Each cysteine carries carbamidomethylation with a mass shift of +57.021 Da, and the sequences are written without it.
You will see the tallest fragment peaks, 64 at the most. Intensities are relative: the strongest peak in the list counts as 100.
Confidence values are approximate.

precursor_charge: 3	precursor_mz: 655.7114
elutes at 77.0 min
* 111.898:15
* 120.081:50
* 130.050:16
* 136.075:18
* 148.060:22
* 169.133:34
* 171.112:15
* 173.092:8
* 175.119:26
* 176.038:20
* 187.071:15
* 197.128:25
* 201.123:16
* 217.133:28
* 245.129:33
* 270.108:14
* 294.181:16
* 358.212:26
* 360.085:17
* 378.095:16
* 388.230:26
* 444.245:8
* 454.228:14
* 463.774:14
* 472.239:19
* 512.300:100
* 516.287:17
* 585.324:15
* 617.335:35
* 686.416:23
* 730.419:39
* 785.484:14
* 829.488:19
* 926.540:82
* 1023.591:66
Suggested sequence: LGETALPFLPPVLTQGVGR, 99%
Molecular formula: C91H149N23O25
Precursor error: +1.5 ppm
Share of listed intensity explained: 79%
Bonds covered: 11 of 18
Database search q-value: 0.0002
Observed mass: 1964.112 Da
Fragment matches:
y10^2+	512.300
y9	926.540
y10	1023.591
immonium F	120.081
y7	730.419
y6	617.335
internal-PV-CO	169.133
internal-PF	245.129
internal-PF-CO	217.133
internal-LPF	358.212
y4	388.230
y1	175.119
internal-PV	197.128
b5	472.239
y8	829.488
y5	516.287
internal-PPV	294.181
internal-GE	187.071
b6	585.324
b2	171.112
y9^2+	463.774
b5-H2O	454.228
internal-TA	173.092
a5	444.245

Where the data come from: In terms of species, the sample is from Synechococcus elongatus PCC 7942 = FACHB-805. Experimental condition: strain: PCC 7942; material: isolated thylakoid membranes; genotype: wild type; medium: BG11; treatment: growth light (40 µmol photons m-2 s-1); time: 14 days. Digested with trypsin. The measurements were made on Q Exactive.